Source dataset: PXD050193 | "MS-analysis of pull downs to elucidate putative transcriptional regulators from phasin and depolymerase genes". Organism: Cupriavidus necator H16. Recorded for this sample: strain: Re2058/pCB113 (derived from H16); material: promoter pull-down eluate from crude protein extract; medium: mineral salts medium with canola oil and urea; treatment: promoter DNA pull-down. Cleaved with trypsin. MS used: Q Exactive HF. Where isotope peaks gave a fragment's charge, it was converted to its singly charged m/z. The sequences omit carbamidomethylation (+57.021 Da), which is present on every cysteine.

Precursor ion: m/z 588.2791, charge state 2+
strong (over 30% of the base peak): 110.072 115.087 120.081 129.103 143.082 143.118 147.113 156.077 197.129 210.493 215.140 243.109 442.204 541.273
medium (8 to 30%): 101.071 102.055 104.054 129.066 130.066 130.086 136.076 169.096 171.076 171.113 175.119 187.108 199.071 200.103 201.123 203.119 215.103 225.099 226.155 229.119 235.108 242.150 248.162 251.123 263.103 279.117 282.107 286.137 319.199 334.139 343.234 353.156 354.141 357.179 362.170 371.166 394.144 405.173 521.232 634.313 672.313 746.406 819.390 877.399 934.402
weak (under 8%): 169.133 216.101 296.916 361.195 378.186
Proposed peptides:
1. AAVDFMVAQSH, near certain, 99%
Modified residues: none
Formula: C51H78N14O16S
Calculated mass: 1174.5441 Da
Precursor mass error: -0.4 ppm
Intensity explained: 64%
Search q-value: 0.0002
Neutral mass: 1174.544 Da
Annotation: 156.077 = y1 | 143.082 = b2 | 115.087 = a2 | 120.081 = Imm-F | 243.109 = y2 | 110.072 = Imm-H | 442.204 = y4 | 541.273 = y5 | 143.118 = int. AV-CO | 215.103 = int. VD | 225.099 = y2-H2O | 263.103 = int. DF | 819.390 = y7 | 200.103 = int. AQ | 934.402 = y8 | 101.071 = Imm-Q | 672.313 = y6 | 371.166 = y3 | 394.144 = int. DFM | 286.137 = int. AVD | 353.156 = y3-H2O | 354.141 = y3-NH3 | 187.108 = int. VD-CO | 357.179 = b4 | 171.113 = int. AV | 251.123 = int. FM-CO | 279.117 = int. FM | 235.108 = int. DF-CO | 242.150 = b3 | 362.170 = int. VDF | 104.054 = Imm-M | 378.186 = int. FMV